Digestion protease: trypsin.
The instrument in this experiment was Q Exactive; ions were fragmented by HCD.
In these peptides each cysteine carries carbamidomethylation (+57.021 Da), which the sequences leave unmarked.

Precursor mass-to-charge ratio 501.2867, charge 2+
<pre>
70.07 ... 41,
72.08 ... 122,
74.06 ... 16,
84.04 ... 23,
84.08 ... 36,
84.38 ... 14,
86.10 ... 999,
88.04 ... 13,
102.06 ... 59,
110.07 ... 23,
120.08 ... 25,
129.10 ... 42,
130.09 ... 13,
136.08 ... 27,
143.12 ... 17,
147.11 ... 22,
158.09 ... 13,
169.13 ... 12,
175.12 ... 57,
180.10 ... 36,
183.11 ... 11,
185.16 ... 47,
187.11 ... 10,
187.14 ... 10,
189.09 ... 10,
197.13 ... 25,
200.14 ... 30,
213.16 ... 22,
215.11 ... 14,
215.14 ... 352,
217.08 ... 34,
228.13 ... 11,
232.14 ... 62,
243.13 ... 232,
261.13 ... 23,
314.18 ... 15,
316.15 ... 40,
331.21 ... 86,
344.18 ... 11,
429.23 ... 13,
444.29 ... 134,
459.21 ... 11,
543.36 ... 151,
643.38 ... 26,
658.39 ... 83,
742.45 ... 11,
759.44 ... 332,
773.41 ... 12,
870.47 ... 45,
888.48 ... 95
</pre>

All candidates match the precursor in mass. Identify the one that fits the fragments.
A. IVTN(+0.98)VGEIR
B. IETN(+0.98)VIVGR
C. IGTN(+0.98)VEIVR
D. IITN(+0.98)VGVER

B (IETN(+0.98)VIVGR).

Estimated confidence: 99%
Marked peaks: immonium V (72.08) | immonium T (74.06) | immonium E-H2O (84.04) | immonium L/I (86.10) | immonium E (102.06) | y(1)-NH3 (158.09) | y(1) (175.12) | int. VI-CO (185.16) | int. TN(+0.98)-CO (189.09) | int. VI (213.16) | y(2)-NH3 (215.11) | a(2) (215.14) | int. TN(+0.98) (217.08) | y(2) (232.14) | b(2) (243.13) | y(3)-NH3 (314.18) | int. TN(+0.98)V (316.15) | y(3) (331.21) | b(3) (344.18) | int. TN(+0.98)VI (429.23) | y(4) (444.29) | b(4) (459.21) | y(5) (543.36) | y(6) (658.39) | y(7) (759.44) | y(8)-H2O (870.47) | y(8) (888.48)